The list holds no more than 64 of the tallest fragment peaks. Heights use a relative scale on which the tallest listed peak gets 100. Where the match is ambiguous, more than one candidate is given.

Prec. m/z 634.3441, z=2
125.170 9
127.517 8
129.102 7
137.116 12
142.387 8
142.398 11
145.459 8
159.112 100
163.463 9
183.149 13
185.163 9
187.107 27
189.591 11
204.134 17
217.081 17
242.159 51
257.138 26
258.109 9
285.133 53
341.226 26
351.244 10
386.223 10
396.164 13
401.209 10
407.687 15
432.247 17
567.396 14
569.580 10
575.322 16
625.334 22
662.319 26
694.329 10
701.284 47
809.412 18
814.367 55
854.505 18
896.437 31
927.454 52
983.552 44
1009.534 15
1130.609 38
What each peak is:
137.116 → y1-H2O+
159.112 → internal VS-CO
187.107 → internal VS
217.081 → internal TD
242.159 → y2+
257.138 → a2+
285.133 → b2+
341.226 → y3+
396.164 → b3-H2O+
407.687 → b7++
567.396 → y5+
625.334 → parent-H2O++
701.284 → b6+
814.367 → b7+
854.505 → y8+
927.454 → b8+
983.552 → y9+
1130.609 → y10+
Top candidate: HFEATDILVSK[+8.0142]
Confidence: 0.99
Other candidates: none in contention
PTMs: a heavy SILAC label on K11
Error: +2.9 ppm
Intensity explained: 68%
Bond coverage: 7 of 10
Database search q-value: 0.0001
Precursor neutral mass: 1266.674 Da
Residues whose order the peaks leave open: A4-D6, S10-K11

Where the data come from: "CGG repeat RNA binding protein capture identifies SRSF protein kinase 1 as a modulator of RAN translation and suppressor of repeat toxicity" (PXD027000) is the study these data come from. The sample material stems from Homo sapiens. For digestion, trypsin was used. Mass spectrometer Orbitrap Fusion, fragmentation HCD.